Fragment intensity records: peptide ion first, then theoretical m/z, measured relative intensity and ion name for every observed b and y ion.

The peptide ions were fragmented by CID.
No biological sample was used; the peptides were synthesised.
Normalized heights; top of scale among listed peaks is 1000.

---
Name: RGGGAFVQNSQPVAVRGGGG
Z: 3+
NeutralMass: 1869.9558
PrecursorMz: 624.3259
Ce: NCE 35
masses: [769.432,551.773,385.219,573.310,487.744,1102.539,549.786,649.834,734.886,812.937,403.205,685.352,773.405,444.228,502.273,645.347,546.278,600.299,672.379,887.448,974.480,323.177,449.249,492.765,613.815,857.935,869.958,897.490,898.469,387.206,399.210,663.350,736.884,772.402,984.522,247.104,800.913,829.424,841.448]
heights: [1000,680,410,210,160,130,120,120,110,110,100,100,100,90,90,90,70,70,40,40,40,30,30,30,30,30,30,30,30,20,20,20,20,20,20,10,10,10,10]
ion: ["y9","b11 2+","y9 2+","y7","b10 2+","b11","y12 2+","b13 2+","b15 2+","b16 2+","y5","b14 2+","b8","b9 2+","y6","b7","b6","b12 2+","y8","b9","b10","b7 2+","y10 2+","y11 2+","y13 2+","y19 2+","b18 2+","y10","b19 2+","b8 2+","b5","y14 2+","y15 2+","y16 2+","y11","y4","y17 2+","y18 2+","b17 2+"]

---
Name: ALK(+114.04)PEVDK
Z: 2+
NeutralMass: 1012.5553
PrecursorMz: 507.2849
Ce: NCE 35
masses: [587.304,427.266,415.224,829.441,490.251,471.766,262.140,361.208,752.430,185.128,867.457,434.232,653.362]
heights: [1000,820,620,200,170,100,40,40,40,30,30,20,20]
ion: ["y5","b3","y6 2+","y6","y4","y7 2+","y2","y3","b6","b2","b7","b7 2+","b5"]

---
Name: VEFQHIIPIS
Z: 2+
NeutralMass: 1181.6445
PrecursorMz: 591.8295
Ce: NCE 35
masses: [867.472,316.187,539.308,482.766,429.271,754.388,954.541,229.118,964.525]
heights: [1000,580,340,230,30,30,20,10,10]
ion: ["b7","y3","b9 2+","b8 2+","y4","b6","y8","b2","b8"]

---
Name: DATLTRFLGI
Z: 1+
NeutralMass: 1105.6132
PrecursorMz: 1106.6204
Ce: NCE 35
masses: [991.594,658.352,975.526,918.504,805.420,920.556,706.425,819.509]
heights: [1000,50,50,30,20,20,10,10]
ion: ["y9","b6","b9","b8","b7","y8","y6","y7"]